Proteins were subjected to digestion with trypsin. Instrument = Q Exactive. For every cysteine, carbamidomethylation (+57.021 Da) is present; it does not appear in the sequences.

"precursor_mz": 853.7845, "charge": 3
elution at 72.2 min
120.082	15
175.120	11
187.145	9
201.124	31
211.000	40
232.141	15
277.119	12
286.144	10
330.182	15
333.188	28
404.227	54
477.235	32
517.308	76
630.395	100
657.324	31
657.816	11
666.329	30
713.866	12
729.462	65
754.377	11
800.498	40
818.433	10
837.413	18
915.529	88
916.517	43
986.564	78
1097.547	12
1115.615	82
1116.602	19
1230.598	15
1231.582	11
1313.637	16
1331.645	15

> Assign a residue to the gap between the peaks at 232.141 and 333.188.
The residue mass of threonine (T) is 101.048, which matches the gap of 101.047.

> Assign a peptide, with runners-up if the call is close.
* VTFEPVKGGDAETLEADAVLIATGR - almost certain, 99%

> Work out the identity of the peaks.
| m/z | ion |
|---|---|
| 120.082 | imm(F) |
| 175.120 | y1 |
| 201.124 | b2 |
| 232.141 | y2 |
| 277.119 | internal FE |
| 330.182 | b3-H2O |
| 333.188 | y3 |
| 404.227 | y4 |
| 477.235 | b4 |
| 517.308 | y5 |
| 630.395 | y6 |
| 657.324 | b13-H2O++ |
| 657.816 | b13-NH3++ |
| 666.329 | b13++ |
| 713.866 | b14-H2O++ |
| 729.462 | y7 |
| 800.498 | y8 |
| 915.529 | y9 |
| 986.564 | y10 |
| 1115.615 | y11 |
| 1230.598 | b12 |
| 1313.637 | b13-H2O |
| 1331.645 | b13 |

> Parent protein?
Dihydrolipoyl dehydrogenase (lpdA-2, Q57AY0), residues 250 to 274.